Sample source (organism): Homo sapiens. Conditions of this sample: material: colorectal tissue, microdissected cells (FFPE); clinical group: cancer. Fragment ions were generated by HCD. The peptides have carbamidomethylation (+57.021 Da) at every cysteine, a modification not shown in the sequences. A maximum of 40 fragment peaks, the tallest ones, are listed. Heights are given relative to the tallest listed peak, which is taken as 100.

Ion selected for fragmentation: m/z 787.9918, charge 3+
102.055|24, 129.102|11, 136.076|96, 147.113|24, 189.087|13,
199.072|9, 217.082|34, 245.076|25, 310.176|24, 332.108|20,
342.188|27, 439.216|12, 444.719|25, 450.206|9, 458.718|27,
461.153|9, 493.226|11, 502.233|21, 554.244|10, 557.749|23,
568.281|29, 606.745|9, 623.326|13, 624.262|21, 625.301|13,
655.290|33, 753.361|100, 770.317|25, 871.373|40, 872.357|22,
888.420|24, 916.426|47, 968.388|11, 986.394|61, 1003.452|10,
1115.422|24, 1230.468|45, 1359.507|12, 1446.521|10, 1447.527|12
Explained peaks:
753.361: b_8
136.076: Imm-Y
986.394: y_8
916.426: b_9
1230.468: y_10
871.373: y_7
217.082: internal SE
655.290: y_5
568.281: b_6
342.188: b_4
458.718: b_9^2+
245.076: internal ED
770.317: y_6
147.113: y_1
1115.422: y_9
102.055: Imm-E
310.176: y_2
557.749: b_11-18^2+
624.262: b_12^2+
502.233: b_10^2+
332.108: internal SED
189.087: internal SE-28
625.301: b_7
439.216: y_3
1359.507: y_11
1447.527: y_12 M+1
129.102: y_1-18
968.388: y_8-18
493.226: b_10-18^2+
1446.521: y_12
1003.452: b_10
554.244: y_4
450.206: b_9-17^2+
199.072: internal SE-18
461.153: internal SEDE
Suggested sequence: AGGRPEGQYSEDEDTDTDEYK 0.99
Modified residues: none
Calculated mass: 2360.9517 Da
Protein: Chaperone Ric-8A (RIC8A, Q9NPQ8)
Measured neutral mass: 2360.954 Da
Order not fixed by the main ion series: A1-R4, P5-E6